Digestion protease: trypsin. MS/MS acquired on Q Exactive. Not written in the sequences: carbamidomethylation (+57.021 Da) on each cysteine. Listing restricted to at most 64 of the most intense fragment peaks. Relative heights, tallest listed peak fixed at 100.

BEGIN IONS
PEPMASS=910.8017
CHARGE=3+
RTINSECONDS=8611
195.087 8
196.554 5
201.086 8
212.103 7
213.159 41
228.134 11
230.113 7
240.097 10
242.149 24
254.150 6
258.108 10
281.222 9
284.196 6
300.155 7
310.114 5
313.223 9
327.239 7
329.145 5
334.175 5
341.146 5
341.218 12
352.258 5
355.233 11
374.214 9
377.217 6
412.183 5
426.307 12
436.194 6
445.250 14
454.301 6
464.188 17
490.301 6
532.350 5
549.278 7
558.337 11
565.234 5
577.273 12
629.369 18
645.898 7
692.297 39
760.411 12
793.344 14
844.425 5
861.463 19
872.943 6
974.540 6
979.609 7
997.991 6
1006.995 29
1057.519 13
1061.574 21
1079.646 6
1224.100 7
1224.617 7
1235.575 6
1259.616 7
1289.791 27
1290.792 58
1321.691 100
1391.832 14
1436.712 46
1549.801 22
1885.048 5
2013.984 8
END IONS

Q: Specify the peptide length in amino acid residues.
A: Its length is 27 residues.

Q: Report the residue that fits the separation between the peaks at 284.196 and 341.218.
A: The match is glycine (G): gap 57.022, residue mass 57.021.

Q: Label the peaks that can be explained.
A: 374.214 y4; 445.250 y5; 558.337 y6; 629.369 y7; 760.411 y8; 861.463 y9; 974.540 y10; 1061.574 y11; 1321.691 y13; 1436.712 y14; 1549.801 y15; 1006.995 y20 2+; 1057.519 y21 2+; 1224.100 y24 2+; 1259.616 y25 2+; 213.159 b2; 284.196 b3; 341.218 b4; 454.301 b5; 844.425 y9-NH3; 997.991 y20-H2O 2+; 313.223 a4; 426.307 a5; 195.087 internal GH; 242.149 internal LAG; 310.114 internal DGH; 334.175 internal GLY; 355.233 internal LAGL; 464.188 internal PGDGH; 577.273 internal PGDGHI

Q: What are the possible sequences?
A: VLAGLYTPGDGHIDPYSLTMALAAGAR [99%]

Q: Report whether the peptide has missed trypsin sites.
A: No site was missed.

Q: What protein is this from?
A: Dimethylglycine dehydrogenase, mitochondrial (DMGDH, A0A671VKX2), residues 186 to 212.